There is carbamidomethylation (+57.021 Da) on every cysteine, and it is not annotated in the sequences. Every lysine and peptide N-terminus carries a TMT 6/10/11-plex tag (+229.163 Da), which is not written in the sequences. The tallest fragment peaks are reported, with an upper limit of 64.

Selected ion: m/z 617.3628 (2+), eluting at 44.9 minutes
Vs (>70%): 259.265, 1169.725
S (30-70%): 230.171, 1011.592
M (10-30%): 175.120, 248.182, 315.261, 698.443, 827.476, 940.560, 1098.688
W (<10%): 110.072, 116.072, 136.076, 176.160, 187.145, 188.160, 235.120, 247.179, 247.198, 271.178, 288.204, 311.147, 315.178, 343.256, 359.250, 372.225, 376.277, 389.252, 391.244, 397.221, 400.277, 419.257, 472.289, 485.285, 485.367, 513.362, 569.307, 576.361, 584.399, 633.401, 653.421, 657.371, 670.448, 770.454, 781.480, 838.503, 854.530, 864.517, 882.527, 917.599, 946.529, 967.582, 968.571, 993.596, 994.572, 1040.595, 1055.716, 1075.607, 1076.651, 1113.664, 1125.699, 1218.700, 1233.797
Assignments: 175.120 -> y1 | 288.204 -> y2 | 389.252 -> y3 | 343.256 -> b1 | 400.277 -> b2 | 513.362 -> b3 | 584.399 -> b4 | 698.443 -> b5 | 946.529 -> b7 | 271.178 -> y2-NH3 | 372.225 -> y3-NH3 | 472.289 -> y4-CH4SO | 657.371 -> y6-CH4SO | 770.454 -> y7-CH4SO | 781.480 -> b6-CH4SO | 827.476 -> b6-H2O | 882.527 -> b7-CH4SO | 315.261 -> a1 | 485.367 -> a3 | 670.448 -> a5 | 230.171 -> whole tag
ID: IGIANM[Oxidation]TIR (99%)
Calculated monoisotopic mass: 1232.7114 Da | Intensity explained: 30% | Backbone bonds with an ion: 8 of 8 | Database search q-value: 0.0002 | Protein match: Non-homologous end joining protein Ku (ku, O34859) | Position in protein: 153-161 | Order not fixed by the main ion series: none

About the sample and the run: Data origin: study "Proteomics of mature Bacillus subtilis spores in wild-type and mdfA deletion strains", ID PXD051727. The sample is from Bacillus subtilis PY79. Conditions of this sample: strain: PY79; material: mature spores; extract: high pH reversed-phase peptide fraction; fraction: 8. Digestion of the proteins employed trypsin. Note that the instrument was Orbitrap Fusion.